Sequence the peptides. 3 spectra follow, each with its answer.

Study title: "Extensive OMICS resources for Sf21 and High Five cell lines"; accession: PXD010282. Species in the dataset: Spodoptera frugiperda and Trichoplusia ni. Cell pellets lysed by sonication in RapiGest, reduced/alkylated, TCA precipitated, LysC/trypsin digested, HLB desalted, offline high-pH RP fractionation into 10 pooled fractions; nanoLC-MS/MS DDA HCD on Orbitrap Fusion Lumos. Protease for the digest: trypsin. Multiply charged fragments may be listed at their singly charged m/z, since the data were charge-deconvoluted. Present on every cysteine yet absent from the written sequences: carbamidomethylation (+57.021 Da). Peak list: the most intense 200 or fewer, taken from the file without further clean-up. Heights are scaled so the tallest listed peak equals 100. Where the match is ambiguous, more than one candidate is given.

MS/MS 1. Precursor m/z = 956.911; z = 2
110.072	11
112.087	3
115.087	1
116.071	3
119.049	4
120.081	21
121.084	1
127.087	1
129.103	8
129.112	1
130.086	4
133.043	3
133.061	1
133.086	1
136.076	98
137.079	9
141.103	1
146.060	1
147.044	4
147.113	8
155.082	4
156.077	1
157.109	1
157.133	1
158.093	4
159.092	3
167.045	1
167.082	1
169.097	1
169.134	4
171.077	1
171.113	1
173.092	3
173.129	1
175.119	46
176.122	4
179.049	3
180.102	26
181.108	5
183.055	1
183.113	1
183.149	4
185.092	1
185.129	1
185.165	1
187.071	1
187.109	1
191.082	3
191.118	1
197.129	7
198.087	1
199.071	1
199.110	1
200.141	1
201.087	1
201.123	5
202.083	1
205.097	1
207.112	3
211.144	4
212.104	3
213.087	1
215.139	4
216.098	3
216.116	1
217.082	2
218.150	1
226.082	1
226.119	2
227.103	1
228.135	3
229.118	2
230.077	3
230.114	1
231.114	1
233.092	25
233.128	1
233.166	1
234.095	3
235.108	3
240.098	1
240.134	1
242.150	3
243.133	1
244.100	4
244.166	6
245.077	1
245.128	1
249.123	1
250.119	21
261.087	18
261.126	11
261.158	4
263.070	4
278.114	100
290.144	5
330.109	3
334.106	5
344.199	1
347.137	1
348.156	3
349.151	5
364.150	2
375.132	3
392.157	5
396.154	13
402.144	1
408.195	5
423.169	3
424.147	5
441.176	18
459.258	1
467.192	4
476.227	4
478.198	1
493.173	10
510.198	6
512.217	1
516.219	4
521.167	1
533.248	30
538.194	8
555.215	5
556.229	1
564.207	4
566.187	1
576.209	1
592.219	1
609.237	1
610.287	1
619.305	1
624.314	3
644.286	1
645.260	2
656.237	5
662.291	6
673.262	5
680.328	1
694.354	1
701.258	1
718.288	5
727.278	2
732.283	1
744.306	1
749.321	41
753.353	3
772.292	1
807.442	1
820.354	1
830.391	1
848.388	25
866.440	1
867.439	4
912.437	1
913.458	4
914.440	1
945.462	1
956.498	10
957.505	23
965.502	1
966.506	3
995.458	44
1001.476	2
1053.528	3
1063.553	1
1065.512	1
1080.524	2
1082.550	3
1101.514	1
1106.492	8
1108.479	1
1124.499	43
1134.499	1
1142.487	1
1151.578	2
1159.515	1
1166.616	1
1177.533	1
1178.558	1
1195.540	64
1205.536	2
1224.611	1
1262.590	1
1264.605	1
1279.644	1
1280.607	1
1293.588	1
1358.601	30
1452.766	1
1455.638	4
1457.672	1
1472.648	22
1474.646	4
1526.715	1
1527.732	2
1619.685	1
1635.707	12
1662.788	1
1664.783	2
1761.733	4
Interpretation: YNYNYAEFVSEGWDR (high)
Calculated mass: 1911.8064 Da
Intensity explained: 64%
Backbone bonds with an ion: 13 of 14
Peak identities: 112.087 immonium R-NH3, 120.081 immonium F, 121.084 immonium F isotope, 136.076 immonium Y, 137.079 immonium Y isotope, 157.109 y1-H2O, 158.093 y1-NH3, 159.092 immonium W, 169.097 int VS-H2O, 173.092 int AE-CO, 175.119 y1, 176.122 y1 isotope, 187.071 int EG, 187.109 int VS, 199.071 int SE-H2O, 201.087 int AE, 207.112 int YA-CO, 217.082 int SE, 235.108 int YA, 250.119 a2, 261.087 b2-NH3, 278.114 b2, 290.144 y2, 348.156 int AEF, 349.151 int NYA, 364.150 int YAE, 392.157 int NYN, 423.169 b3-H2O, 424.147 b3-NH3, 441.176 b3, 476.227 y3, 512.217 int YNYA, 516.219 y4-NH3, 533.248 y4, 538.194 b4-NH3, 555.215 b4, 644.286 y5-H2O, 645.260 y5-NH3, 662.291 y5, 701.258 b5-NH3, 718.288 b5, 749.321 y6, 772.292 b6-NH3, 848.388 y7, 995.458 y8, 1106.492 y9-H2O, 1124.499 y9, 1177.533 y10-H2O, 1195.540 y10, 1358.601 y11, 1472.648 y12, 1635.707 y13

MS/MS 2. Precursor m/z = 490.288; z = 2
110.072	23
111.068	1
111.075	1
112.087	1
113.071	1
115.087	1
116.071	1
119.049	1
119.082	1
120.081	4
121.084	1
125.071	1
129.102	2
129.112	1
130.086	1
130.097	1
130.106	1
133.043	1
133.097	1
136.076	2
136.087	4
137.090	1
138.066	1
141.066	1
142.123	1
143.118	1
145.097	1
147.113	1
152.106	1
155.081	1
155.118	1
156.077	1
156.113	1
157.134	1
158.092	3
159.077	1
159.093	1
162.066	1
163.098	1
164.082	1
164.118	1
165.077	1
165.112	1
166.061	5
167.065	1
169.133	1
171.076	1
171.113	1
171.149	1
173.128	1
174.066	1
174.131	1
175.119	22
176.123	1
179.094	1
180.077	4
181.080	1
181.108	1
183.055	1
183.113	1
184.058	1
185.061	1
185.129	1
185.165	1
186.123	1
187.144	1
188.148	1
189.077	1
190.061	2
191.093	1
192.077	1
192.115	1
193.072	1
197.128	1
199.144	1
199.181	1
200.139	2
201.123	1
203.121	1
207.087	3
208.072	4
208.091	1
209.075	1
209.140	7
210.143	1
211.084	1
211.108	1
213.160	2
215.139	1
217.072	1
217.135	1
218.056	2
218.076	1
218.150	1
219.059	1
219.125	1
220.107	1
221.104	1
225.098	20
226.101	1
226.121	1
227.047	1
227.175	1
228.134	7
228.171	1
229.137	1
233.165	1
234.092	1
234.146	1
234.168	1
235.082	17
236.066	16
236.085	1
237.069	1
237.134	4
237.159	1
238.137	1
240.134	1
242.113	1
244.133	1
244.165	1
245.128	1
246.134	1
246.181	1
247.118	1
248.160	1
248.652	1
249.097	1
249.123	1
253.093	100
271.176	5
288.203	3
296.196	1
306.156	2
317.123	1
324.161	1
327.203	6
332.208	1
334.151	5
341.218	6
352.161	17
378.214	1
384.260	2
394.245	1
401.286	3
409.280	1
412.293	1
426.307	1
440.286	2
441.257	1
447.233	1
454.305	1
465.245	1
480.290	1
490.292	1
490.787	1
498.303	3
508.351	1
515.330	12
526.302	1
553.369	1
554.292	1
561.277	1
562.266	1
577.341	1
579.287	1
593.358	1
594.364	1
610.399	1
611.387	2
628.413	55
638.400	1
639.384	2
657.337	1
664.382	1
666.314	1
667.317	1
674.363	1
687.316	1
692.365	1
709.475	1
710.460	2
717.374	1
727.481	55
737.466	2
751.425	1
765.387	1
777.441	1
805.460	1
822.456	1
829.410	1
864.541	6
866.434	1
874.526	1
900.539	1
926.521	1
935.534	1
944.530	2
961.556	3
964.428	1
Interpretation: DHVLNLLR (high)
Calculated mass: 978.5611 Da
Intensity explained: 79%
Backbone bonds with an ion: 7 of 7
Peak identities: 110.072 immonium H, 111.075 immonium H isotope, 112.087 immonium R-NH3, 129.112 immonium R, 158.092 y1-NH3, 175.119 y1, 176.123 y1 isotope, 185.165 int VL-CO, 199.181 int LL-CO, 200.139 int LN-CO, 209.140 int HV-CO, 210.143 int HV-CO isotope, 213.160 int VL, 225.098 a2, 226.101 a2 isotope, 227.175 int LL, 228.134 int LN, 229.137 int LN isotope, 235.082 b2-H2O, 236.085 b2-H2O isotope, 237.134 int HV, 238.137 int HV isotope, 253.093 b2, 271.176 y2-NH3, 288.203 y2, 327.203 int VLN, 334.151 b3-H2O, 341.218 int LNL, 352.161 b3, 384.260 y3-NH3, 401.286 y3, 440.286 int VLNL, 447.233 b4-H2O, 454.305 int LNLL, 465.245 b4, 498.303 y4-NH3, 515.330 y4, 561.277 b5-H2O, 562.266 b5-NH3, 579.287 b5, 611.387 y5-NH3, 628.413 y5, 674.363 b6-H2O, 692.365 b6, 710.460 y6-NH3, 727.481 y6, 805.460 b7, 864.541 y7

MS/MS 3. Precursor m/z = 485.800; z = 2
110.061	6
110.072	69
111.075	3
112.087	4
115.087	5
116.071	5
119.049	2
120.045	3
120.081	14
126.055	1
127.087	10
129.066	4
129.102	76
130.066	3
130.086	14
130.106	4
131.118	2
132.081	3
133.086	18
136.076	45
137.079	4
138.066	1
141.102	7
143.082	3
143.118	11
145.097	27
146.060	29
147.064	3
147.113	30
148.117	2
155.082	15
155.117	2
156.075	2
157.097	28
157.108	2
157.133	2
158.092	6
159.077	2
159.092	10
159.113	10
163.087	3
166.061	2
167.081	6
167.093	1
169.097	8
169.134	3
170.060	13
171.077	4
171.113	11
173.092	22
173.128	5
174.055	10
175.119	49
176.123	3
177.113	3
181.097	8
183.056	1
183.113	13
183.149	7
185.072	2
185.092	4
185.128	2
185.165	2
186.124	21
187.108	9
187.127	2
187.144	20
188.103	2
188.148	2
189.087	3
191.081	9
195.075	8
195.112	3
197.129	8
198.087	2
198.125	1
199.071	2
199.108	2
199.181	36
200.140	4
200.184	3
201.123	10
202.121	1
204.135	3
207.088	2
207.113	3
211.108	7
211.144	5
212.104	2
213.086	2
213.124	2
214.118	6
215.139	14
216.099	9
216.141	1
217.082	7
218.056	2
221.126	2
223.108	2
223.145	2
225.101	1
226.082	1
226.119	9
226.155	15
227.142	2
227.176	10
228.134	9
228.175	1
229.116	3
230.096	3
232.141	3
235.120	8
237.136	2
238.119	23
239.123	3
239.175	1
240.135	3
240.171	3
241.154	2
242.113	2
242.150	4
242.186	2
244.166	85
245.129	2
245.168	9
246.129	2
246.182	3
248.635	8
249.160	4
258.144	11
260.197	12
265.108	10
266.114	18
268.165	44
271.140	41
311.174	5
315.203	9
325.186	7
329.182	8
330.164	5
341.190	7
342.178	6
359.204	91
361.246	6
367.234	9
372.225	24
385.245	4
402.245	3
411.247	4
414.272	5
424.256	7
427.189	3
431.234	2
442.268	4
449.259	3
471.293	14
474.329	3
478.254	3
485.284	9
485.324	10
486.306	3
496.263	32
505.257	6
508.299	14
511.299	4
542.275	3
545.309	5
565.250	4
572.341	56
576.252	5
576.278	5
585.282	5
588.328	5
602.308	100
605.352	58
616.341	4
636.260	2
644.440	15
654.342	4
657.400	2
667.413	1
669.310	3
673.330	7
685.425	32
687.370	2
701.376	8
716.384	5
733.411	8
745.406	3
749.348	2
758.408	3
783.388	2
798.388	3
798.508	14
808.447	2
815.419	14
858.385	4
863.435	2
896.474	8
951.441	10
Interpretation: ATLITVGAPK (high)
Calculated mass: 969.5859 Da
Intensity explained: 28%
Backbone bonds with an ion: 8 of 9
Peak identities: 129.102 y1-H2O, 130.086 y1-NH3, 130.106 y1-H2O isotope, 145.097 a2, 147.113 y1, 148.117 y1 isotope, 155.082 b2-H2O, 173.092 b2, 226.119 int GAP, 226.155 y2-H2O, 227.142 y2-NH3, 228.134 int VGA, 240.135 int TVG-H2O, 244.166 y2, 245.168 y2 isotope, 258.144 int TVG, 268.165 b3-H2O, 315.203 y3, 325.186 int VGAP, 329.182 int TVGA, 372.225 y4, 471.293 y5, 572.341 y6, 667.413 y7-H2O, 685.425 y7, 798.508 y8